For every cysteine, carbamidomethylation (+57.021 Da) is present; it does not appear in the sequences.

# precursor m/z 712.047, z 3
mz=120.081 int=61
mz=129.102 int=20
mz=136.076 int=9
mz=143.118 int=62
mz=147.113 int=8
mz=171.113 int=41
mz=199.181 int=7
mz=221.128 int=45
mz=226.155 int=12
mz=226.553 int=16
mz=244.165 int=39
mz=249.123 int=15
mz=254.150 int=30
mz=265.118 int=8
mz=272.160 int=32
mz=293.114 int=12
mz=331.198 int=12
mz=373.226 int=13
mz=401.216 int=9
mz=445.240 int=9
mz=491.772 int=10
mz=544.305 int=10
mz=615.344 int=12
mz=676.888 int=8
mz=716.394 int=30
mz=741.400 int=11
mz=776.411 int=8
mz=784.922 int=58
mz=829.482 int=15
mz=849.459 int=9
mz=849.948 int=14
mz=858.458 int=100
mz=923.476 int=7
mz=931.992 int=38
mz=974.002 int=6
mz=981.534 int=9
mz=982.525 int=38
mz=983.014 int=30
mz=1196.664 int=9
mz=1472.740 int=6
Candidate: GLTFFSERPGNVLTAVNSPK
Est. probability: 99%
Modified residues: none
Monoisotopic mass: 2133.1219 Da
Cleavages seen: 15 of 19
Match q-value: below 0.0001
Source protein: Serine-pyruvate aminotransferase/archaeal aspartate aminotransferase (Ferpe_0342, H9UAE0)
Position in protein: 280-299
Taxon: Fervidobacterium pennivorans
Precursor neutral mass: 2133.119 Da
Cleavage: one end was not made by the enzyme
Residues the ladder does not order: G1-L2, P9-V12
Fragment matches: F immonium = 120.081, y_1-H2O+ = 129.102, a_2+ = 143.118, y_1+ = 147.113, b_2+ = 171.113, int. TF-CO = 221.128, y_2-H2O+ = 226.155, y_2+ = 244.165, int. TF = 249.123, b_3-H2O+ = 254.150, b_3+ = 272.160, y_3+ = 331.198, b_4-H2O+ = 401.216, y_4+ = 445.240, y_5+ = 544.305, y_6+ = 615.344, y_13++ = 676.888, y_7+ = 716.394, y_14++ = 741.400, y_15-NH3++ = 776.411, y_15++ = 784.922, y_8+ = 829.482, y_16-H2O++ = 849.459, y_16-NH3++ = 849.948, y_16++ = 858.458, y_17-NH3++ = 923.476, y_17++ = 931.992, y_18-NH3++ = 974.002, y_12+ = 1196.664

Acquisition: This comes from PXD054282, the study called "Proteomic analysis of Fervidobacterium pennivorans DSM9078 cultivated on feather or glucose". Species sampled: Fervidobacterium pennivorans DSM 9078. Conditions of this sample: strain: DSM 9078; genome: CP003260. Digestion: trypsin. The mass spectrometer was Orbitrap Exploris 480.